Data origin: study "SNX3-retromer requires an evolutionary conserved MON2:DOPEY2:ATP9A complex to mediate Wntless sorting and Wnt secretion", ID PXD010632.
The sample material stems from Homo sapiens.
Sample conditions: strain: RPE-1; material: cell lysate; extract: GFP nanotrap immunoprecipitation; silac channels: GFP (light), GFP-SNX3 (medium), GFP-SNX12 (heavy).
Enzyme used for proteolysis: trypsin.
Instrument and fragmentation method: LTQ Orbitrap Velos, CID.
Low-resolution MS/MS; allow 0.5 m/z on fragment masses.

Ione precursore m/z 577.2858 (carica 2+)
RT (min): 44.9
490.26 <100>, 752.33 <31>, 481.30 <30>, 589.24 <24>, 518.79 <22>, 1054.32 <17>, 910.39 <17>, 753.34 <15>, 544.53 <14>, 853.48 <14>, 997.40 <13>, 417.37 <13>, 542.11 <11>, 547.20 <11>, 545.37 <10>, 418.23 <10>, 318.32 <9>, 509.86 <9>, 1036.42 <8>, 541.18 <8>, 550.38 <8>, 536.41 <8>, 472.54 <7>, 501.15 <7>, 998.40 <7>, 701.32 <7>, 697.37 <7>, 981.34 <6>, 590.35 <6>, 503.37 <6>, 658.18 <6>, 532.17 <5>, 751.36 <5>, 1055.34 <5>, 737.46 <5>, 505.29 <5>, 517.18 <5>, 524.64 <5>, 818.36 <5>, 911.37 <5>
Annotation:
318.32,y2
417.37,y3
532.17,y4
589.24,y5
752.33,y6
853.48,y7
910.39,y8
997.40,y9
1054.32,y10
737.46,b8
490.26,y9-H2O++
1036.42,y10-H2O
518.79,y10-H2O++
547.20,b6-H2O
818.36,b9-H2O
981.34,b10-H2O
590.35,y5 iso1
753.34,y6 iso1
911.37,y8 iso1
998.40,y9 iso1
1055.34,y10 iso1
First choice: VGSGTYGDVYK[+8.0142]
Confidence in the match: 0.99
Molecular formula: C45[13C]6H76N10[15N]2O18 | Monoisotopic mass: 1152.5543 Da | Matched intensity: 67% | Cleavages seen: 9 of 10 | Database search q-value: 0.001 | Protein: Mitogen-activated protein kinase kinase kinase kinase 5 (MAP4K5, Q9Y4K4) | Location: 26-36 | Taxon: Homo sapiens | Measured neutral mass: 1152.557 Da | Residues whose order the peaks leave open: Y10-K11